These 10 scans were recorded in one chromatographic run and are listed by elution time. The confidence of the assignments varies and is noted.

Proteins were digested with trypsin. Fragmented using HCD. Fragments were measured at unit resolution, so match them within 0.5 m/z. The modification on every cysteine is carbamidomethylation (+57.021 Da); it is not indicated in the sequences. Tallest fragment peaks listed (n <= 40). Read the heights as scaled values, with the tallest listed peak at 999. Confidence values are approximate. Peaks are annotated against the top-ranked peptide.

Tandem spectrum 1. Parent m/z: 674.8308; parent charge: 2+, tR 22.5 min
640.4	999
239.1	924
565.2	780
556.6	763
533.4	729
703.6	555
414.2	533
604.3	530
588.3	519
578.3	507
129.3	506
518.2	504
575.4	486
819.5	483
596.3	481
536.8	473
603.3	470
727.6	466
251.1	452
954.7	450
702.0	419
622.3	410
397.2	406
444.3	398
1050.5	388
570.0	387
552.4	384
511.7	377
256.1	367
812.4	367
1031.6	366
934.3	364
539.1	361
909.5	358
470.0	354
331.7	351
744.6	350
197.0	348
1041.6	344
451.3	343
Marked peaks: none made
Leading candidate: not identified

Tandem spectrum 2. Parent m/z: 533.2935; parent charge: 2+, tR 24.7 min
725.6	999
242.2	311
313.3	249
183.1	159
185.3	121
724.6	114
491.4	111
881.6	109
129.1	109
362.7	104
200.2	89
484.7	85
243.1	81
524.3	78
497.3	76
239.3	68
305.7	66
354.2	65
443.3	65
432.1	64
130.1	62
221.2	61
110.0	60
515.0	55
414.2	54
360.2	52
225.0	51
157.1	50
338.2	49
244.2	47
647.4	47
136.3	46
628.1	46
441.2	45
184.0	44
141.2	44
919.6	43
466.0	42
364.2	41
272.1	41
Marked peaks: y5 (491.4); y7 +PH (725.6); y9 +GV (881.6); b2 +LA (185.3); b3 +G (242.2); a4 (313.3)
Leading candidate: LAGVPHTGGTR
Match confidence: confident

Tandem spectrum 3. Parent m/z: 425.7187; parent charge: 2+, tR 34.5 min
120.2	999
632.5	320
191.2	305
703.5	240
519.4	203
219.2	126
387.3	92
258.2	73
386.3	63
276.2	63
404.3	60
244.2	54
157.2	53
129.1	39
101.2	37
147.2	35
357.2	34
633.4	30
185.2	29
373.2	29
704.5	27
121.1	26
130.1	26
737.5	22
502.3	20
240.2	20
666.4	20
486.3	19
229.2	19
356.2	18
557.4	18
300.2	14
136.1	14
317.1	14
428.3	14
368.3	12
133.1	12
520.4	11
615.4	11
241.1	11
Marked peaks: y1 +K (147.2); y2 +E (276.2); y3 +Q (404.3); y4 +D (519.4); y5 +I (632.5); y6 +A (703.5); b2 +FA (219.2); b6 (704.5); y1-H2O (129.1); y2-H2O (258.2); y3-H2O (386.3); y3-NH3 (387.3); y4-NH3 (502.3); b5-H2O (557.4); a2 (191.2); y4 M+1 (520.4); y5 M+1 (633.4)
Leading candidate: FAIDQEK
Match confidence: fairly confident

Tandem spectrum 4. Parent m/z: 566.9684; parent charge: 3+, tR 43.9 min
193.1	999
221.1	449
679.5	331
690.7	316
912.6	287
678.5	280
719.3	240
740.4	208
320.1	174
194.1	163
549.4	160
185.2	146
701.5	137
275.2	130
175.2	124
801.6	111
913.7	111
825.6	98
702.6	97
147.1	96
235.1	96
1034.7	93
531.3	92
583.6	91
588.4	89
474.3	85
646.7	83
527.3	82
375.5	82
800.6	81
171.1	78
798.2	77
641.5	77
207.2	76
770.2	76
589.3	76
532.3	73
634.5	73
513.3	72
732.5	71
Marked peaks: y1 +K (147.1); y2 +Q (275.2); y4 +QA (474.3); y5 +N (588.4); y6 +I (701.5); y7 +V (800.6); y10(2+) +NNH (583.6); y12(2+) +LT (690.7); b2 +GY (221.1); b3 +V (320.1); a2 (193.1)
Leading candidate: GYVLTNNHVINQAQK
Match confidence: confident

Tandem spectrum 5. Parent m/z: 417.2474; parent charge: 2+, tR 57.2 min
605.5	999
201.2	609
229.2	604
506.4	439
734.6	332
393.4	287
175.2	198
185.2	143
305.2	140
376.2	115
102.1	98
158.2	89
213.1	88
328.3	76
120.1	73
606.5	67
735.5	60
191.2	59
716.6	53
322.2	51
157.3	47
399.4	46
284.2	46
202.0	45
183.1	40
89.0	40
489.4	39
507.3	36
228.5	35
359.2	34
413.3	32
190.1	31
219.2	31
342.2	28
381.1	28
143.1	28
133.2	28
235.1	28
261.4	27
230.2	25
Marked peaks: y1 +R (175.2); y2 +F (322.2); y3 +A (393.4); y4 +I (506.4); y5 +V (605.5); y6 +E (734.6); b2 +VE (229.2); b3 +V (328.3); y1-H2O (157.3); y1-NH3 (158.2); y2-NH3 (305.2); y3-NH3 (376.2); y4-NH3 (489.4); a2 (201.2); a4 (413.3); imm F (120.1); y4 M+1 (507.3); y5 M+1 (606.5); y6 M+1 (735.5)
Leading candidate: VEVIAFR
Match confidence: fairly confident

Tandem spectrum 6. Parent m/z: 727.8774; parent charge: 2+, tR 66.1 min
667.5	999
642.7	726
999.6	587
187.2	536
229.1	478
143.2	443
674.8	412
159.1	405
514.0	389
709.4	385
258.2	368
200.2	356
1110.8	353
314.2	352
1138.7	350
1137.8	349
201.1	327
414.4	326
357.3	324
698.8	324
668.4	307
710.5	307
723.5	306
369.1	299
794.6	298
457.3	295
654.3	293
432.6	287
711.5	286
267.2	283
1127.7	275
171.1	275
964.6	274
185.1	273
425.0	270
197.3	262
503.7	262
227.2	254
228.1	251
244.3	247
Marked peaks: y6 (698.8); y9 +GED (999.6); y10 +Q (1127.7); b2 +VE (229.1); b6 (642.7)
Leading candidate: VEVQGEDLAPELR
Match confidence: fairly confident

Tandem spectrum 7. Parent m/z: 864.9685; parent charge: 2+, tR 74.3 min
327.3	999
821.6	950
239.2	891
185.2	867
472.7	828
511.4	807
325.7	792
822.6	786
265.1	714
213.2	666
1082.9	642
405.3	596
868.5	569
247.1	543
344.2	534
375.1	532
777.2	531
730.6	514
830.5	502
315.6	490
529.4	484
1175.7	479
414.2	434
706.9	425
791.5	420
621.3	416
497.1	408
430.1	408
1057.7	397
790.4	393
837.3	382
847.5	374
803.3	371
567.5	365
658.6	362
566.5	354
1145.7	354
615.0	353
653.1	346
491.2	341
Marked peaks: y4 (414.2); y5 +P (511.4); y9 (868.5); y11 +TL (1082.9)
Leading candidate: LYGEALTLAQSAPPAAR
Match confidence: leaning

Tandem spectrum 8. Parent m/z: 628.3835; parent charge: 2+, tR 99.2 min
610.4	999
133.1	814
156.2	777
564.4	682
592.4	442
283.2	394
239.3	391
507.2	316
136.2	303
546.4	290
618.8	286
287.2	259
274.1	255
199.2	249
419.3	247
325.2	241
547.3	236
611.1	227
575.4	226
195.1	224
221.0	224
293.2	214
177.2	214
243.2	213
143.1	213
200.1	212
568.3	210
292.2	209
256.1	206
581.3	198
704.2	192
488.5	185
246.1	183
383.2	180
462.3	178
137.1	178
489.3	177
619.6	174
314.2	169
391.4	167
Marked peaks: none made
Leading candidate: unassigned

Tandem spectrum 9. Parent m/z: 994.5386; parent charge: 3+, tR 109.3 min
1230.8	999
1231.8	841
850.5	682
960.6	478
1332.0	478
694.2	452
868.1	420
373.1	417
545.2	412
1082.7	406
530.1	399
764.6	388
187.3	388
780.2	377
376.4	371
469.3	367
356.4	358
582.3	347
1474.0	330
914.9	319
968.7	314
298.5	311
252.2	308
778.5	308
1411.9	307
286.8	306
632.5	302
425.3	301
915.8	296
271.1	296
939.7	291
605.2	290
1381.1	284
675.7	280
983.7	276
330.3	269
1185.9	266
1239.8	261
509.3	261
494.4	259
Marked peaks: none made
Leading candidate: no confident match

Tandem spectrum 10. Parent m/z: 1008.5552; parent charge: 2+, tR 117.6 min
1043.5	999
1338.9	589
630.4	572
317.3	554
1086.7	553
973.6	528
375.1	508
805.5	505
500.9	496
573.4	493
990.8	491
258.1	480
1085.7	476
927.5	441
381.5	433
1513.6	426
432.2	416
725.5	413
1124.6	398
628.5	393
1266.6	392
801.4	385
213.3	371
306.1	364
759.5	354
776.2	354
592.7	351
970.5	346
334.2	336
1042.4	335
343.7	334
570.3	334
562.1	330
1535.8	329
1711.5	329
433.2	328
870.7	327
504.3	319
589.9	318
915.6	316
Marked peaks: none made
Leading candidate: no reliable match